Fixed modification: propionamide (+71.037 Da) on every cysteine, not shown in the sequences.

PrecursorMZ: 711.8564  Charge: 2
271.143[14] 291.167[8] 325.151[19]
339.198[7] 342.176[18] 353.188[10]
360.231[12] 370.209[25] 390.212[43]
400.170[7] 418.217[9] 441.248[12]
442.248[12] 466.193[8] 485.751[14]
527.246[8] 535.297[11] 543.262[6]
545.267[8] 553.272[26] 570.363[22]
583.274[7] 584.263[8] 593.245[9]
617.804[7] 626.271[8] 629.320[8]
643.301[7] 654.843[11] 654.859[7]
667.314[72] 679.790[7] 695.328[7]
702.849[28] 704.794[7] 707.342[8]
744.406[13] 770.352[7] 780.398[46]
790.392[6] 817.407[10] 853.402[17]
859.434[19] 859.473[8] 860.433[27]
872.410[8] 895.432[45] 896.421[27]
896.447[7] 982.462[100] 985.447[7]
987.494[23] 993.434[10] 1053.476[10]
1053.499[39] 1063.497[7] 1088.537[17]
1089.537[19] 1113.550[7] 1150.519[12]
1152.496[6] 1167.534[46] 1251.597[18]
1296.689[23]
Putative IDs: {"VGVNASDINYSAGR": 0.99}
PTMs: none; Precursor mass error: +5.9 ppm; Intensity explained: 53%; Backbone bonds with an ion: 8 of 13; Protein match: Prostaglandin reductase 3 (PTGR3, Q8N4Q0); Residues: 72-85; Peptide ends: one end was not made by the enzyme
Annotated peaks: 390.212 (y4), 553.272 (y5), 667.314 (y6), 780.398 (y7), 895.432 (y8), 982.462 (y9), 1053.499 (y10), 527.246 (y10^2+), 1167.534 (y11), 584.263 (y11^2+), 370.209 (b4), 441.248 (b5), 643.301 (b7), 1150.519 (y11-17), 353.188 (b4-17), 626.271 (b7-17), 853.402 (b9-17), 702.849 (precursor-18^2+), 342.176 (internal-GVNA)

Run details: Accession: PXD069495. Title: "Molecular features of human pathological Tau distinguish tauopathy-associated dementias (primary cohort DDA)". organism=Homo sapiens. The sample: material: cerebral cortex; clinical group: chronic traumatic encephalopathy; extract: sarkosyl-insoluble fraction. Proteolysis was carried out with trypsin. Data acquired on timsTOF Pro.